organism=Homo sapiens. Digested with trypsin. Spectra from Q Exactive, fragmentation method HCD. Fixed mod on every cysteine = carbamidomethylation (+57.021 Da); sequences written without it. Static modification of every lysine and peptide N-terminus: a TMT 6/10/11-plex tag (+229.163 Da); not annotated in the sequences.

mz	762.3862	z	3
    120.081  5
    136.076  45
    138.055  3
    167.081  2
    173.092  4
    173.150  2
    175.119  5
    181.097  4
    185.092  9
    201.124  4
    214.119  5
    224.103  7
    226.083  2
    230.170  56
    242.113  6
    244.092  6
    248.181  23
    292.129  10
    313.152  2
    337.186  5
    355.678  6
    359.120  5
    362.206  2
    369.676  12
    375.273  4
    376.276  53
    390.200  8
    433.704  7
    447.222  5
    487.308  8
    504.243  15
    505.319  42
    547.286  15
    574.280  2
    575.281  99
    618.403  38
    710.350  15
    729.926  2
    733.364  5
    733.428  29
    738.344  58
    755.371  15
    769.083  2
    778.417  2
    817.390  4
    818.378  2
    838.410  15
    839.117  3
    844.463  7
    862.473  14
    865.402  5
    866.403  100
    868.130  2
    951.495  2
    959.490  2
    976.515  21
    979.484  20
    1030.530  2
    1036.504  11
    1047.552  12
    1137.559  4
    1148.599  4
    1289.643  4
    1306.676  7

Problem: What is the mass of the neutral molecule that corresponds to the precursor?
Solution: 2284.137 Da, found by subtracting 1.00728 from the m/z and multiplying the difference by 3.

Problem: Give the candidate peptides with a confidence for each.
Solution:
1) CGGAYQIGTTANEDLEK (confident, 99%)

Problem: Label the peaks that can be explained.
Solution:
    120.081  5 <unknown>
    136.076  45 <Y immonium>
    138.055  3 <unknown>
    167.081  2 <unknown>
    173.092  4 <int TA>
    173.150  2 <unknown>
    175.119  5 <unknown>
    181.097  4 <unknown>
    185.092  9 <unknown>
    201.124  4 <unknown>
    214.119  5 <unknown>
    224.103  7 <unknown>
    226.083  2 <int NE-H2O>
    230.170  56 <whole tag>
    242.113  6 <unknown>
    244.092  6 <int NE>
    248.181  23 <unknown>
    292.129  10 <int YQ>
    313.152  2 <unknown>
    337.186  5 <unknown>
    355.678  6 <unknown>
    359.120  5 <int NED>
    362.206  2 <a1>
    369.676  12 <unknown>
    375.273  4 <unknown>
    376.276  53 <y1>
    390.200  8 <b1>
    433.704  7 <unknown>
    447.222  5 <b2>
    487.308  8 <y2-H2O>
    504.243  15 <b3>
    505.319  42 <y2>
    547.286  15 <a4>
    574.280  2 <unknown>
    575.281  99 <b4>
    618.403  38 <y3>
    710.350  15 <a5>
    729.926  2 <unknown>
    733.364  5 <unknown>
    733.428  29 <y4>
    738.344  58 <b5>
    755.371  15 <unknown>
    769.083  2 <unknown>
    778.417  2 <unknown>
    817.390  4 <unknown>
    818.378  2 <unknown>
    838.410  15 <a6>
    839.117  3 <unknown>
    844.463  7 <y5-H2O>
    862.473  14 <y5>
    865.402  5 <unknown>
    866.403  100 <b6>
    868.130  2 <unknown>
    951.495  2 <a7>
    959.490  2 <y6-NH3>
    976.515  21 <y6>
    979.484  20 <b7>
    1030.530  2 <y7-NH3>
    1036.504  11 <b8>
    1047.552  12 <y7>
    1137.559  4 <b9>
    1148.599  4 <y8>
    1289.643  4 <y10-NH3>
    1306.676  7 <y10>

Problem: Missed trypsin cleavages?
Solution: None present.

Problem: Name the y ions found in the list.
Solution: y1, y2, y3, y4, y5, y6, y7, y8 and y10.